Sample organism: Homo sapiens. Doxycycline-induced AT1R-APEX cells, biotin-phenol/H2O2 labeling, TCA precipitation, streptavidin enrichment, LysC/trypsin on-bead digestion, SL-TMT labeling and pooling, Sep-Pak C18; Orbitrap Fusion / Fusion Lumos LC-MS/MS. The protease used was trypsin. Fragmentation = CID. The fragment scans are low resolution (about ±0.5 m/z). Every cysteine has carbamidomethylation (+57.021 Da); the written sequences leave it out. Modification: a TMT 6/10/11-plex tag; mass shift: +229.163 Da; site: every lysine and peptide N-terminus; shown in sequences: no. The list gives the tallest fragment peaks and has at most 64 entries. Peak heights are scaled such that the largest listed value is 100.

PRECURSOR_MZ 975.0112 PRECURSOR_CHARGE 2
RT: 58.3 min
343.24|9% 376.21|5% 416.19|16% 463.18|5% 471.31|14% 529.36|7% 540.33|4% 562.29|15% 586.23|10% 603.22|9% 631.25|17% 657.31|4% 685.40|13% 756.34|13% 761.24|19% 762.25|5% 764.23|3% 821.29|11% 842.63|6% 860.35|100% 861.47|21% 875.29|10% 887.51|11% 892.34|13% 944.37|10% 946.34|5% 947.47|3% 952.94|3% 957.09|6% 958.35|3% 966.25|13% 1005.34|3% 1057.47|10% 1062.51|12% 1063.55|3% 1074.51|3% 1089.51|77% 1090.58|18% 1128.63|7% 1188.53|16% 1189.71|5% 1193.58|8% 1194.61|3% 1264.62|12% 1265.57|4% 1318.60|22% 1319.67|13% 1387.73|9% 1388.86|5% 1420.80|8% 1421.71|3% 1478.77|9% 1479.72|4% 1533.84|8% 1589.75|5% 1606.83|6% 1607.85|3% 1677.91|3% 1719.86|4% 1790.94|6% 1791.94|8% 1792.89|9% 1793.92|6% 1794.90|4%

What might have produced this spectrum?
LQCPFVDVPAGTYPR (99%)

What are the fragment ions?
761.24 -> y7; 860.35 -> y8; 1074.51 -> y10; 1318.60 -> y12; 1478.77 -> y13; 1606.83 -> y14; 343.24 -> b1; 471.31 -> b2; 631.25 -> b3; 875.29 -> b5; 1089.51 -> b7; 1188.53 -> b8; 1677.91 -> b13; 958.35 -> y9-NH3; 1057.47 -> y10-NH3; 1589.75 -> y14-NH3; 603.22 -> a3; 946.34 -> a6; 966.25 -> precursor-H2O++; 762.25 -> y7 isotope; 861.47 -> y8 isotope; 1090.58 -> b7 isotope; 1189.71 -> b8 isotope; 1319.67 -> y12 isotope; 1479.72 -> y13 isotope; 1607.85 -> y14 isotope